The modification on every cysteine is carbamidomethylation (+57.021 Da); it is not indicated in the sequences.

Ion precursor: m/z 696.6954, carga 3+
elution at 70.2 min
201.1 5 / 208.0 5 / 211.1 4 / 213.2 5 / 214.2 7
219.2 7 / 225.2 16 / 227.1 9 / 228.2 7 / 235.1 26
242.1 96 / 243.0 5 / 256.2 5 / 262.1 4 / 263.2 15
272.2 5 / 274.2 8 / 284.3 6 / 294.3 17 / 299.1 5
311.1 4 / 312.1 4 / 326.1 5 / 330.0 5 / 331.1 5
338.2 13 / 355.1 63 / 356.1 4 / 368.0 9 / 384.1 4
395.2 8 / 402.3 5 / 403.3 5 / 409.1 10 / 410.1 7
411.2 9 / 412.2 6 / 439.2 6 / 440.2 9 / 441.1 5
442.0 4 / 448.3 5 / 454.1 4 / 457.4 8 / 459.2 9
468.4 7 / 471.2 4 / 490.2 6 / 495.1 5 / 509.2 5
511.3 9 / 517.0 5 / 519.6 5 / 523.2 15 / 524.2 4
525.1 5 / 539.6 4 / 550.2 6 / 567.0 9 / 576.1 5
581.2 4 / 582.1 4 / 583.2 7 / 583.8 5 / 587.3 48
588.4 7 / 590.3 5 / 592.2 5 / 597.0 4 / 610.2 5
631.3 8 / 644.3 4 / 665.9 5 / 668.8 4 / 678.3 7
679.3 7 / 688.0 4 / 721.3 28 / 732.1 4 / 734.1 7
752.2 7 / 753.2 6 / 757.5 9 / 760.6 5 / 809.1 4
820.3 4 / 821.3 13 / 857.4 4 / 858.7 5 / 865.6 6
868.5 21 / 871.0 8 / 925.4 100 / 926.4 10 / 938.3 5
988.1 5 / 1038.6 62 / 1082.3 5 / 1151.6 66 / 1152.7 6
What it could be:
1. YVFVTPLWNFSFPPVM(ox)K (prob. 90%)
Mods: oxidation on M16
Calculated monoisotopic mass: 2087.0590 Da
Share of listed intensity explained: 14%
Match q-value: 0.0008
From protein: FMN-dependent NADH:quinone oxidoreductase 2 (azoR2, O32224)
Residues: 96-112
Organism: Bacillus subtilis
Precursor neutral mass: 2087.064 Da
What each peak is: 235.1 [a2], 263.2 [b2], 294.3 [y2 or y5 2+], 368.0 [y6 2+], 411.2 [y7 2+ or b7 2+], 509.2 [b4], 587.3 [y5], 588.4 [y5 M+1], 821.3 [y7]

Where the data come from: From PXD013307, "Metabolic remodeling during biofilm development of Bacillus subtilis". Source organism: Bacillus subtilis subsp. subtilis NCIB 3610 = ATCC 6051 = DSM 10. Conditions of this sample: strain: NCIB 3610; material: pellicle biofilm cells; time: 32 h. Proteins were proteolysed with trypsin. Fragmented using HCD. Fragments were measured at unit resolution, so match them within 0.5 m/z.